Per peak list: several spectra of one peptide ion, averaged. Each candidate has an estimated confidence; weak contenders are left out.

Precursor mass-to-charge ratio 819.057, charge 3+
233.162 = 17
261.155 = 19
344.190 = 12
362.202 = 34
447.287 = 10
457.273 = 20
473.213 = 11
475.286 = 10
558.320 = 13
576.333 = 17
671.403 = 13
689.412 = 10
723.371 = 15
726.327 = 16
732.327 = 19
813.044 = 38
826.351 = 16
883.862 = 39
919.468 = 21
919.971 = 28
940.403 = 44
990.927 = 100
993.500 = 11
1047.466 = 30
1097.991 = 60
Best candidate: LFTITLDNDC(+57.02)SSHDIYSANLR, probability 0.90
Modified residues: carbamidomethylation on C10
Theoretical neutral mass: 2454.1485 Da
Bond coverage: 7 of 20
Stretches of unproven order: L1-F2, N8-I15, Y16-R21
Fragment annotation:
233.162 = 17 (a2)
261.155 = 19 (b2)
344.190 = 12 (b3-H2O)
362.202 = 34 (b3)
447.287 = 10 (a4)
457.273 = 20 (b4-H2O)
473.213 = 11 (n/a)
475.286 = 10 (b4)
558.320 = 13 (b5-H2O)
576.333 = 17 (b5)
671.403 = 13 (b6-H2O)
689.412 = 10 (b6)
723.371 = 15 (y6)
726.327 = 16 (n/a)
732.327 = 19 (y19+++)
813.044 = 38 (precursor-H2O+++)
826.351 = 16 (y14++)
883.862 = 39 (y15++)
919.468 = 21 (n/a)
919.971 = 28 (n/a)
940.403 = 44 (y16++)
990.927 = 100 (y17++)
993.500 = 11 (n/a)
1047.466 = 30 (y18++)
1097.991 = 60 (y19++)

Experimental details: The sample was obtained from Zea mays. For these spectra the fragmentation method was CID.